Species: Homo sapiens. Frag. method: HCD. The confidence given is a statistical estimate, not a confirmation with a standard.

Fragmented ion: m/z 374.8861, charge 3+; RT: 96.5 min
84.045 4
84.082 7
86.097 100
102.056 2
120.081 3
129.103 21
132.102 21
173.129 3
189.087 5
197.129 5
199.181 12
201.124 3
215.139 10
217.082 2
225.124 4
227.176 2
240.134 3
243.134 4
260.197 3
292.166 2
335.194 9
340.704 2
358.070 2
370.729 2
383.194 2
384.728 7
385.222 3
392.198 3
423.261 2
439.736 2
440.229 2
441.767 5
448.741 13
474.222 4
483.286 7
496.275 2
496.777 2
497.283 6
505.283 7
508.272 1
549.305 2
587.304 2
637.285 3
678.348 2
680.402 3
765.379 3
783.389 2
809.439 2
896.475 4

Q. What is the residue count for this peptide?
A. Number of residues: 9.

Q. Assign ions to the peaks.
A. y1 +L at 132.10, y2 +K at 260.20, y3 +Y at 423.26, y5 +KE at 680.40, y5^2 at 340.70, y6 +E at 809.44, y7 +S at 896.48, y7^2 at 448.74, y8^2 +L at 505.28, b2 +IL at 227.18, b8^2 at 496.28, y7-H2O^2 at 439.74, y7-NH3^2 at 440.23, a2 at 199.18, internal LS-CO at 173.13, internal SE-CO at 189.09, internal LS at 201.12, internal SE at 217.08, internal YK at 292.17, internal SEKE at 474.22, internal KEYK at 549.31, imm(E-H2O) at 84.05, imm(K-NH3) at 84.08, imm(L/I) at 86.10, imm(E) at 102.06, b8^2+i at 496.78

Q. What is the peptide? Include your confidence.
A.
* ILSEKEYKL [99%]

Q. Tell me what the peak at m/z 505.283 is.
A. The peak at m/z 505.283 is assigned to y8^2, which represents the last 8 residues (LSEKEYKL), charge 2+.